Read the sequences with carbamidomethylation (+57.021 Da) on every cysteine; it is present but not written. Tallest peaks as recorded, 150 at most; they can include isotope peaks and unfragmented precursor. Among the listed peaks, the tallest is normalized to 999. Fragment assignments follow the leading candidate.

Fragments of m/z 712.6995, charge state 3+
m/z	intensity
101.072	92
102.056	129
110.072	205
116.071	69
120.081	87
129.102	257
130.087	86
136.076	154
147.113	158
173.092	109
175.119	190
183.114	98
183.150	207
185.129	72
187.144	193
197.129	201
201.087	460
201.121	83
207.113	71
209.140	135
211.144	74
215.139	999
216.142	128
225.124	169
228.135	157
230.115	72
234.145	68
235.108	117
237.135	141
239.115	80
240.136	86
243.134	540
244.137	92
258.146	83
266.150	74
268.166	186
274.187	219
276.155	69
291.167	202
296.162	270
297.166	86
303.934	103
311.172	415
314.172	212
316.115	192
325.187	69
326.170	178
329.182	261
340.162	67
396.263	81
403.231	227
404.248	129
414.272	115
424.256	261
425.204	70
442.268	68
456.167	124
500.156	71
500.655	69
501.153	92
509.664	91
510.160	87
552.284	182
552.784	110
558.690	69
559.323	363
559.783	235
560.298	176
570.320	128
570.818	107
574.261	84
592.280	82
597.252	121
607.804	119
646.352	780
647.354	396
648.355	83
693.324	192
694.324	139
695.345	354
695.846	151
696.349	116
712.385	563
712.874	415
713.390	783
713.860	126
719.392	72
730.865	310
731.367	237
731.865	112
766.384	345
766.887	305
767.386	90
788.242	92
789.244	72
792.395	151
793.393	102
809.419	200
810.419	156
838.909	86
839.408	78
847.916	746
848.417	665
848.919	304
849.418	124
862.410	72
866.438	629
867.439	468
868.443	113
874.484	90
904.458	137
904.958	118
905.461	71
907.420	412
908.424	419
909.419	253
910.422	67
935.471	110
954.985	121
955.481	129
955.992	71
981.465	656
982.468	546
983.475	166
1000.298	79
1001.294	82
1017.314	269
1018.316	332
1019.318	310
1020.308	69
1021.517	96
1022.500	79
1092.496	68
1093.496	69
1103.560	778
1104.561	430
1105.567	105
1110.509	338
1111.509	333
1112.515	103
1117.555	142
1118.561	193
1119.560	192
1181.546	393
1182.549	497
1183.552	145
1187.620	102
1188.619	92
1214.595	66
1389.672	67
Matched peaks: 147.113 y_1; 276.155 y_2; 719.392 y_6; 935.471 y_8; 1103.560 y_10; 552.284 y_10++; 695.345 y_13++; 730.865 y_14++; 766.384 y_15++; 847.916 y_16++; 904.458 y_17++; 954.985 y_18++; 228.135 b_3; 329.182 b_4; 442.268 b_5; 129.102 y_1-H2O; 130.087 y_1-NH3; 258.146 y_2-H2O; 1214.595 y_11-NH3; 607.804 y_11-NH3++; 838.909 y_16-H2O++; 311.172 b_4-H2O; 424.256 b_5-H2O; 101.072 a_2; 414.272 a_5; 230.115 internal-AGT; 102.056 Imm-E; 136.076 Imm-Y; 552.784 y_10++ M+1; 695.846 y_13++ M+1; 696.349 y_13++ M+2; 731.367 y_14++ M+1; 731.865 y_14++ M+2; 766.887 y_15++ M+1; 767.386 y_15++ M+2; 839.408 y_16-H2O++ M+1; 848.417 y_16++ M+1; 848.919 y_16++ M+2; 849.418 y_16++ M+3; 904.958 y_17++ M+1; 905.461 y_17++ M+2; 955.481 y_18++ M+1; 1104.561 y_10 M+1; 1105.567 y_10 M+2
Match: AGVTIYAAGTQPASESKDLEK, probability 0.99
PTMs: none | Monoisotopic mass: 2135.0746 Da | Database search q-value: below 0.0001 | Species: Mus musculus | Precursor neutral mass: 2135.077 Da | Stretches of unproven order: A1-V3, G9-Q11, P12-A13, S14-E15, S16-L19
Looks chimeric with: ELAEDGYSGVEVR (2+), giving 175.119 y_1; 243.134 b_2; 274.187 y_2; 314.172 b_3; 403.231 y_3; 559.323 y_5; 646.352 y_6; 809.419 y_7; 866.438 y_8; 981.465 y_9; 1110.509 y_10; 1181.546 y_11

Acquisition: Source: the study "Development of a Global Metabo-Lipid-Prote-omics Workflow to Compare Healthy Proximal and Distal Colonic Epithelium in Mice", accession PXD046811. Species: Mus musculus. Experimental condition: genotype: wild type; health: healthy. The digest was prepared with trypsin. The instrument in this experiment was Q Exactive HF-X; ions were fragmented by HCD.